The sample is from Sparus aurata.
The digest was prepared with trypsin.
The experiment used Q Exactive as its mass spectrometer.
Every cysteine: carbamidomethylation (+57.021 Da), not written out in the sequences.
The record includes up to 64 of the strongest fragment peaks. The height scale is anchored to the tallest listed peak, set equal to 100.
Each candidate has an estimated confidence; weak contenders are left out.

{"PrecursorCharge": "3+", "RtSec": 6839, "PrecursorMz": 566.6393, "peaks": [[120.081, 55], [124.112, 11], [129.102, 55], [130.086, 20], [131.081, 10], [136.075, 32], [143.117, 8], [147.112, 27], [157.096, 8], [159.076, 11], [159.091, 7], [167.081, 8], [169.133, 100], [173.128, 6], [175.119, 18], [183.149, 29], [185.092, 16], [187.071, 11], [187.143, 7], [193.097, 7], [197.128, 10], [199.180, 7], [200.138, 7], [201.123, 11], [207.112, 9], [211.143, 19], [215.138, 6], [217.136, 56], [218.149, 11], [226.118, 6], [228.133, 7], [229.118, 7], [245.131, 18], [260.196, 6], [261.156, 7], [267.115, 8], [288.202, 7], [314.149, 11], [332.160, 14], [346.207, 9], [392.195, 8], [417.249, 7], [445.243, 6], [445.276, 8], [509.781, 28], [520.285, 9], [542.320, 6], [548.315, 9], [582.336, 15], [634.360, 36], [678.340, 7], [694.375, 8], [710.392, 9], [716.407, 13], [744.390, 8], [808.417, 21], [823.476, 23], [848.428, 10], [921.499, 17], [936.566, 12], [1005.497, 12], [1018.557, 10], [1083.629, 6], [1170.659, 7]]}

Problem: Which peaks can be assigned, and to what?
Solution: 147.112 y1 +K, 218.149 y2 +A, 346.207 y3 +Q, 445.276 y4 +V, 582.336 y5 +H, 710.392 y6 +Q, 823.476 y7 +L, 936.566 y8 +I, 1083.629 y9 +F, 542.320 y9^2+, 1170.659 y10 +S, 634.360 y11^2+ +P, 245.131 b2 +LM, 129.102 y1-H2O, 130.086 y1-NH3, 200.138 y2-H2O, 201.123 y2-NH3, 217.136 a2, 314.149 internal PSF-H2O, 332.160 internal PSF, 445.243 internal PSFI, 120.081 immonium F

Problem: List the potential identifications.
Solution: LMADPSFILQHVQAK (99%)